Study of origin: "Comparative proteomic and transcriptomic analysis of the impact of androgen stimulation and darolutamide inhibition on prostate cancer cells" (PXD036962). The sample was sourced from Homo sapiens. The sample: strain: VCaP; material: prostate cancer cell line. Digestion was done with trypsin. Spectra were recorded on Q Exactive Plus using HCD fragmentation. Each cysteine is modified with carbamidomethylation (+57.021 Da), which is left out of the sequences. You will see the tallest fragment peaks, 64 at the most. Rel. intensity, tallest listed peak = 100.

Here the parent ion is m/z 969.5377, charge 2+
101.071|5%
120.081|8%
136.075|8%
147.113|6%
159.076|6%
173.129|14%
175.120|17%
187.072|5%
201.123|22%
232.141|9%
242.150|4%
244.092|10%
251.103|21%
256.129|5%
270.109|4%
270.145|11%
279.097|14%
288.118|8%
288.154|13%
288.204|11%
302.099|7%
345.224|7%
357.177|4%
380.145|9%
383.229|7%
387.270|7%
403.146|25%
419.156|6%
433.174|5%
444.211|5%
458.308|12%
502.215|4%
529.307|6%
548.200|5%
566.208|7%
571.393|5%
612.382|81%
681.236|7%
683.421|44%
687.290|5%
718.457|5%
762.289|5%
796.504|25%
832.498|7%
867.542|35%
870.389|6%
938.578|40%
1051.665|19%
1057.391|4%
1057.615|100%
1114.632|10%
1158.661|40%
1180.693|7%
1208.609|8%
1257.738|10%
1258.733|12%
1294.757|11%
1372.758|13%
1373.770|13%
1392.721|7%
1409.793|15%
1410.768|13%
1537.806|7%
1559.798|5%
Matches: {"SLSLQDNELAALAPGLLGR": 0.99}
Modified residues: none; Chemical formula: C84H144N24O28; Monoisotopic mass: 1937.0582 Da; Share of listed intensity explained: 46%; Bonds covered: 13 of 18; Neutral mass: 1937.061 Da; Order not fixed by the main ion series: S1-L2, L4-D6, N7-E8, P14-G15
Interpreted peaks: 175.120 -> y1; 232.141 -> y2; 345.224 -> y3; 458.308 -> y4; 612.382 -> y6; 683.421 -> y7; 796.504 -> y8; 867.542 -> y9; 938.578 -> y10; 1051.665 -> y11; 1294.757 -> y13; 201.123 -> b2; 288.154 -> b3; 270.145 -> b3-H2O; 383.229 -> b4-H2O; 870.389 -> b8-NH3; 173.129 -> a2; 242.150 -> int(LQ); 244.092 -> int(QD); 357.177 -> int(LQD); 444.211 -> int(SLQD); 101.071 -> imm. Q
Probable second peptide in the scan: DYTGEDVTPQNFLAVLR [z=2] - 279.097 -> b2; 288.204 -> y2; 380.145 -> b3; 387.270 -> y3; 566.208 -> b5; 571.393 -> y5; 681.236 -> b6; 718.457 -> y6; 1057.615 -> y9; 1158.661 -> y10; 1257.738 -> y11; 1372.758 -> y12